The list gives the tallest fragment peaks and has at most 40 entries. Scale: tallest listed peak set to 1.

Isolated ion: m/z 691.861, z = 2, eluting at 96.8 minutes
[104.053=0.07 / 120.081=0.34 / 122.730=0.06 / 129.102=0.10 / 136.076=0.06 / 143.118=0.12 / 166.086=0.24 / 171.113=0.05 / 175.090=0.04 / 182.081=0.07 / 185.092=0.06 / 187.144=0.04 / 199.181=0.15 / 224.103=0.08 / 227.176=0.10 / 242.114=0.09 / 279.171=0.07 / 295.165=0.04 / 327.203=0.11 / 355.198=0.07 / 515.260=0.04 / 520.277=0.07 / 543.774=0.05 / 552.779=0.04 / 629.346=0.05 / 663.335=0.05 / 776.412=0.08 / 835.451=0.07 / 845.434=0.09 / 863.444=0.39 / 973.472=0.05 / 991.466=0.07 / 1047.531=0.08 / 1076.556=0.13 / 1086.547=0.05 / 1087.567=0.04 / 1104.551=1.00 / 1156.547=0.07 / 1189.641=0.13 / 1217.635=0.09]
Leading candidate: ILMRDFSPSGIF
Conf.: 99%
PTMs: none
Elemental formula: C64H99N15O17S
Explained intensity: 84%
Bonds covered: 7 of 11
From protein: ATP synthase F(0) complex subunit f, mitochondrial (ATP5MF, P56134)
Residues: 30-41
Residues whose order the peaks leave open: M3-D5, P8-S9
Assigned peaks:
imm. M: 104.05
imm. F: 120.08
internal GI-CO: 143.12
y1: 166.09
internal GI: 171.11
internal SP: 185.09
a2: 199.18
internal PSG-H2O: 224.10
b2: 227.18
internal PSG: 242.11
y2: 279.17
internal PSGI: 355.20
b9-H2O++: 515.26
y5: 520.28
b10-H2O++: 543.77
b10++: 552.78
b5: 629.35
b6: 776.41
a7: 835.45
b7-H2O: 845.43
b7: 863.44
b9: 1047.53
a10: 1076.56
b10-H2O: 1086.55
b10: 1104.55
y10: 1156.55
a11: 1189.64
b11: 1217.64

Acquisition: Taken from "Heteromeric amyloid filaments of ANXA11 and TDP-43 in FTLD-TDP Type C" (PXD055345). Sample: Homo sapiens. Sample conditions: material: prefrontal cortex, sarkosyl-insoluble filament extract; clinical group: FTLD-TDP type C; extract: sarkosyl-insoluble, chymotrypsin digest; fraction: 3. Digest: chymotrypsin. Instrument: Q Exactive Plus; fragmentation: HCD.